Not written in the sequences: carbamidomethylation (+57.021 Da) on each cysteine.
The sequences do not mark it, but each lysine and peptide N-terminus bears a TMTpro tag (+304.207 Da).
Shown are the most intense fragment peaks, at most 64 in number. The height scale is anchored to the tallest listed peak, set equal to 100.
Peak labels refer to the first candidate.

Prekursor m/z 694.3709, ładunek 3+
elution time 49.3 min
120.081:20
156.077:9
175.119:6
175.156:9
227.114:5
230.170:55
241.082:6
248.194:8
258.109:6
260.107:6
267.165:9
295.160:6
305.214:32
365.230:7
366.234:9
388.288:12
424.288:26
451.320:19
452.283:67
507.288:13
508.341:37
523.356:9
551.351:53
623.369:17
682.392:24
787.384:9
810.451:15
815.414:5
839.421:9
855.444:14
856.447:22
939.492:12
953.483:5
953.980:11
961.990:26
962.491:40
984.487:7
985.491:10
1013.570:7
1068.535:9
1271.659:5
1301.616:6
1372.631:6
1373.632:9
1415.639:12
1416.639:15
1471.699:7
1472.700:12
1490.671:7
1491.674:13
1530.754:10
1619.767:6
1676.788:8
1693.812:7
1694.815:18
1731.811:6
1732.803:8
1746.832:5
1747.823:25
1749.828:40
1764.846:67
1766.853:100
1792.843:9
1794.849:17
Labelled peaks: 451.32 y1, 508.34 y2, 623.37 y3, 1013.57 y6, 507.29 y6^2, 1271.66 y8, 1530.75 y10, 815.41 y11^2, 452.28 b1, 551.35 b2, 682.39 b3, 810.45 b4, 939.49 b5, 1068.54 b6, 787.38 b10^2, 424.29 a1, 523.36 a2, 120.08 immonium F, 305.21 cleaved tag
Possible peptides:
#1 FVMQEEFSRDGK (confidence 0.99)
Modified residues: only the fixed ones
Precursor mass error: +0.0 ppm
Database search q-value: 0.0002
Protein match: Protein disulfide-isomerase A3 (Pdia3, P11598)
Position in protein: 336-347
Neutral mass: 2080.091 Da

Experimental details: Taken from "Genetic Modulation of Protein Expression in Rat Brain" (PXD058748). The sample derives from Rattus norvegicus. Recorded for this sample: material: whole brain. The proteins had been digested by trypsin. MS instrument: Orbitrap Fusion | fragmentation: HCD.